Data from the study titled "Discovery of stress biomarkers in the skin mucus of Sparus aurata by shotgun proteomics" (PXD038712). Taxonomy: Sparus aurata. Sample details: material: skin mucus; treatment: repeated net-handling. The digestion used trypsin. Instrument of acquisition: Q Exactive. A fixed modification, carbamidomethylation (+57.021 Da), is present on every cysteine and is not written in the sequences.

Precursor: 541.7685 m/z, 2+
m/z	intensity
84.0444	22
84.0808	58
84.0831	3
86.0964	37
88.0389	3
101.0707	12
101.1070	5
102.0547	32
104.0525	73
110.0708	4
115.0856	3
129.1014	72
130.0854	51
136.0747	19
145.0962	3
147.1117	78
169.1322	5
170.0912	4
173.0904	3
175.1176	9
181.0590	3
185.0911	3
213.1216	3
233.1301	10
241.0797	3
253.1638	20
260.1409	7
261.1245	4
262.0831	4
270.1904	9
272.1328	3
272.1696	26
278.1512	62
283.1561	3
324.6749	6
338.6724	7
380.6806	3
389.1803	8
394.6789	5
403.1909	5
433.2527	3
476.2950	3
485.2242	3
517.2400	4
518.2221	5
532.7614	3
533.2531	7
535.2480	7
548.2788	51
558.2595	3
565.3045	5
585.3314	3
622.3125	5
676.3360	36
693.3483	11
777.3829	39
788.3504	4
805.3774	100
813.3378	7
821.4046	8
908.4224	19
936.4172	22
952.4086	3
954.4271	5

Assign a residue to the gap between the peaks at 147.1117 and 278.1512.
Gap: 131.0395 | Match: methionine (M) | Residue mass: 131.0405

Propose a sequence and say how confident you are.
IRYDQEMK
P(correct): 99%

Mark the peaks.
805.3774 (b6), 147.1117 (y1), 104.0525 (immonium M), 129.1014 (y1-H2O), 278.1512 (y2), 84.0808 (immonium K-NH3), 130.0854 (y1-NH3), 548.2788 (b4), 777.3829 (a6), 86.0964 (immonium L/I), 676.3360 (b5), 102.0547 (immonium E), 936.4172 (b7), 84.0444 (immonium E-H2O), 253.1638 (b2-NH3), 908.4224 (a7), 136.0747 (immonium Y), 101.0707 (immonium Q), 270.1904 (b2), 389.1803 (y3-H2O), 813.3378 (y6), 338.6724 (b5²⁺), 260.1409 (y2-H2O), 535.2480 (y4), 533.2531 (parent-NH3²⁺), 403.1909 (b6²⁺), 101.1070 (immonium K), 394.6789 (b6-NH3²⁺), 518.2221 (y4-NH3), 261.1245 (y2-NH3), 788.3504 (b6-NH3), 517.2400 (y4-H2O), 532.7614 (parent-H2O²⁺), 485.2242 (y7²⁺), 88.0389 (immonium D), 433.2527 (b3), 952.4086 (y7-NH3)

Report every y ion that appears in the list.
y1, y2, y4, y6 and y7.

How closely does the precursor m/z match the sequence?
Taking 541.7686 as the calculated m/z, the error equals -0.2 ppm.